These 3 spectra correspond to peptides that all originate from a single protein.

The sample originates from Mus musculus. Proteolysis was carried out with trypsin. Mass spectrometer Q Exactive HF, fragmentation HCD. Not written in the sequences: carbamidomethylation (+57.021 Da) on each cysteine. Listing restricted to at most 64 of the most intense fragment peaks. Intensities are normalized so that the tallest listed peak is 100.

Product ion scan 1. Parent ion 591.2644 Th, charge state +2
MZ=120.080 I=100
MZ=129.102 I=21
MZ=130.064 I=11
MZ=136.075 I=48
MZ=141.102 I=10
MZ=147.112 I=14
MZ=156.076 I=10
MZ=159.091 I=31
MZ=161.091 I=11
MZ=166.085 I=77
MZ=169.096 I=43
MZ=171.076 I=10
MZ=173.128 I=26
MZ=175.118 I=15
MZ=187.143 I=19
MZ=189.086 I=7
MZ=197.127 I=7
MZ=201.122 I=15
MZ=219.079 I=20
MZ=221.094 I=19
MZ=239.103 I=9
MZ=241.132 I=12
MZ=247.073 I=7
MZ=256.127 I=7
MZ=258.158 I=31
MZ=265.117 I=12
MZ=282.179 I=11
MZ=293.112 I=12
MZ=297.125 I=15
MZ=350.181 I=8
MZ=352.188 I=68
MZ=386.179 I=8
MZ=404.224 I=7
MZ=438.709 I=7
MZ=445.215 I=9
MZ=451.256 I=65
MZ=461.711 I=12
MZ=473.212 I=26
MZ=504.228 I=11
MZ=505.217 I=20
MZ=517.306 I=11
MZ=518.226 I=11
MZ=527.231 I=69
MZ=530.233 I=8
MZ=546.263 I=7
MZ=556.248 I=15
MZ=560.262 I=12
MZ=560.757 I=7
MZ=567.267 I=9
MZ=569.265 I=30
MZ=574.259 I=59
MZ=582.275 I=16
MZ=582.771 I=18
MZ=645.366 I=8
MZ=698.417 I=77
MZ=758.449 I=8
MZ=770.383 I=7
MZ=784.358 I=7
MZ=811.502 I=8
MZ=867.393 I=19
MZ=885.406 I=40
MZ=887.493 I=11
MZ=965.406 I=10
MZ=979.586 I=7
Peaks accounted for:
mz,ion
120.080,imm F
161.091,a(2)
166.085,y(1)
171.076,b(2)-18
189.086,b(2)
297.125,y(2)
386.179,FHT internal
445.215,a(4)
473.212,b(4)
546.263,a(5)
556.248,b(5)-18
574.259,b(5)
770.383,b(7)
867.393,b(8)-18
885.406,b(8)
Putative IDs:
- TSFHTPVDMF | 99%

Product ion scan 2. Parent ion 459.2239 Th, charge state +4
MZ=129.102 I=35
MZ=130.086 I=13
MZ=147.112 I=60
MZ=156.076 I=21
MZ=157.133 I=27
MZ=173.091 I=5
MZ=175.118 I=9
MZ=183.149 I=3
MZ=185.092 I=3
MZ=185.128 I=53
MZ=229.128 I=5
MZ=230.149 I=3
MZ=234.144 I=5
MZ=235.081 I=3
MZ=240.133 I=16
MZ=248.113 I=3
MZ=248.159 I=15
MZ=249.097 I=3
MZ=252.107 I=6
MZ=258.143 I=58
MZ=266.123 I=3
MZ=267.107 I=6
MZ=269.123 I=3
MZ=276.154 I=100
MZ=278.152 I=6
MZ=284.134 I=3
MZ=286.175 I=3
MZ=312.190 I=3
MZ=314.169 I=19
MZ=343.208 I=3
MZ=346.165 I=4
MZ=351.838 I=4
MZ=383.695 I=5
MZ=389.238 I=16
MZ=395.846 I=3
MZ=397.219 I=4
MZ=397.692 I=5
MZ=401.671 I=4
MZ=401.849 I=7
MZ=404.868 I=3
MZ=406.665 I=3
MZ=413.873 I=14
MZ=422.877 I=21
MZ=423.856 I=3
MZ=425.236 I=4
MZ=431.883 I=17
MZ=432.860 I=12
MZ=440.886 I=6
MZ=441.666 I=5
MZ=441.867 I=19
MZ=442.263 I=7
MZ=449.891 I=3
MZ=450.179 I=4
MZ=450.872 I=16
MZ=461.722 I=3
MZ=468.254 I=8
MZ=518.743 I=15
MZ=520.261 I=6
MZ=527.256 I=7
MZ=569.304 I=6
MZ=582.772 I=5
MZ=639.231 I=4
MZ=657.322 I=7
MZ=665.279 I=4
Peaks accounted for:
mz,ion
156.076,y(1)
266.123,y(2)-18
267.107,y(2)-17
269.123,b(2)-17
284.134,y(2)
286.175,TAL internal
346.165,b(9)^3
397.219,y(3)
397.692,b(6)^2
461.722,b(8)^2
468.254,y(4)
518.743,b(9)^2
520.261,b(4)
569.304,y(5)
582.772,b(10)^2
657.322,b(5)
Putative IDs:
- ERPHHHAGNQTTALQH | 99%

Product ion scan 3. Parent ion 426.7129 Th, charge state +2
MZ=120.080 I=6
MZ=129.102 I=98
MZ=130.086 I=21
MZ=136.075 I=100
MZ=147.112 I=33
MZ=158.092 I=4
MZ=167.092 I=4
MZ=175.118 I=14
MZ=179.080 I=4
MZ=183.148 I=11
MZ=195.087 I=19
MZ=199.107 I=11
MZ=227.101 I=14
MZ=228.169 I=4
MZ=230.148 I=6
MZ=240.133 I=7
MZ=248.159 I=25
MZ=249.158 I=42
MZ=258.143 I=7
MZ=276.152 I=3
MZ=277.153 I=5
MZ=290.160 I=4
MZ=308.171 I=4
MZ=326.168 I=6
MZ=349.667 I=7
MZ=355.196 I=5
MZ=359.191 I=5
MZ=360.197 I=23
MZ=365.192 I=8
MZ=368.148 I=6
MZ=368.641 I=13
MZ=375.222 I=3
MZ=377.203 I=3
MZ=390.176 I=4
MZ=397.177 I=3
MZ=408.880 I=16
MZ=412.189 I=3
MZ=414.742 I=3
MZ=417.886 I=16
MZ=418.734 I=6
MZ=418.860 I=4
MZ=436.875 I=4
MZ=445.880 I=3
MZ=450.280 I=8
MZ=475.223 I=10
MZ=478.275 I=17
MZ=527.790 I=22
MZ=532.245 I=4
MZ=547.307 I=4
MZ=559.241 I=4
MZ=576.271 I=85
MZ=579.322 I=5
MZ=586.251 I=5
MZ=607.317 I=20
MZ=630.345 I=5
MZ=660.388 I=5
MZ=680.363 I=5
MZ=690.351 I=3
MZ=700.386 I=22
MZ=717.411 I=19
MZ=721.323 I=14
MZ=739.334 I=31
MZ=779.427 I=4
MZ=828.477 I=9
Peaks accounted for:
mz,ion
136.075,imm Y
158.092,y(1)-17
175.118,y(1)
249.158,a(2)
277.153,b(2)
360.197,y(3)
475.223,y(4)
559.241,y(5)-17
576.271,y(5)
721.323,y(6)-18
739.334,y(6)
Putative IDs:
- LYTDNAR | 98%

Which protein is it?
Nebulin (Neb, A0A571BF58).